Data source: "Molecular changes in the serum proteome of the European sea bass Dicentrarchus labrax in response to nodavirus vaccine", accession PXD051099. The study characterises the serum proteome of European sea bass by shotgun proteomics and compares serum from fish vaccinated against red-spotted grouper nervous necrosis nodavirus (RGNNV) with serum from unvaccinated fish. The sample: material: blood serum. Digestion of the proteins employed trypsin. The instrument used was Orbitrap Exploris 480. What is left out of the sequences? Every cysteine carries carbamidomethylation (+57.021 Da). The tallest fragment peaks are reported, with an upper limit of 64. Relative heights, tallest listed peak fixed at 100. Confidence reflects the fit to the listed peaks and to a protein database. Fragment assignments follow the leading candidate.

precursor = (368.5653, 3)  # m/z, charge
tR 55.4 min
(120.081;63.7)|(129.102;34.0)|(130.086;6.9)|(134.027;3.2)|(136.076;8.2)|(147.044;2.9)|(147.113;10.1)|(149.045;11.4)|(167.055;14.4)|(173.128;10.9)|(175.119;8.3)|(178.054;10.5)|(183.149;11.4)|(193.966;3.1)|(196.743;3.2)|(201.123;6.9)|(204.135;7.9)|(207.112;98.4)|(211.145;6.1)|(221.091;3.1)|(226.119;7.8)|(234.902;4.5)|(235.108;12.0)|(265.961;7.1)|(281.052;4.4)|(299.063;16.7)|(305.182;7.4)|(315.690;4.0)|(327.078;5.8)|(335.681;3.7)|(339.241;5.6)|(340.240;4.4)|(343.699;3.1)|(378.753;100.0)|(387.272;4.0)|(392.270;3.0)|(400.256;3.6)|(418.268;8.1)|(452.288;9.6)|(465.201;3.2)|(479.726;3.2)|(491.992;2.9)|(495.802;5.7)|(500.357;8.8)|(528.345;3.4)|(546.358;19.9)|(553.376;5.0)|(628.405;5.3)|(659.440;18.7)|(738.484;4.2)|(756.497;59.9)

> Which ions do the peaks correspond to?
{"147.11": "y1 +K", "204.14": "y2 +G", "305.18": "y3 +T", "418.27": "y4 +L", "546.36": "y5 +K", "659.44": "y6 +L", "756.50": "y7 +P", "378.75": "y7(2+)", "452.29": "y8(2+) +F", "495.80": "y9(2+) +S", "201.12": "b2 +IS", "400.26": "b7(2+)", "129.10": "y1-H2O", "130.09": "y1-NH3", "528.35": "y5-H2O", "738.48": "y7-H2O", "173.13": "a2", "183.15": "PL-CO internal", "207.11": "SF-CO internal", "211.15": "PL internal", "235.11": "SF internal", "339.24": "PLK internal", "120.08": "F immonium"}

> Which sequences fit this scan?
1. ISFPLKLTGK (confidence 0.99)

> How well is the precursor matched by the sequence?
Calc. m/z 368.5656, error -0.9 ppm.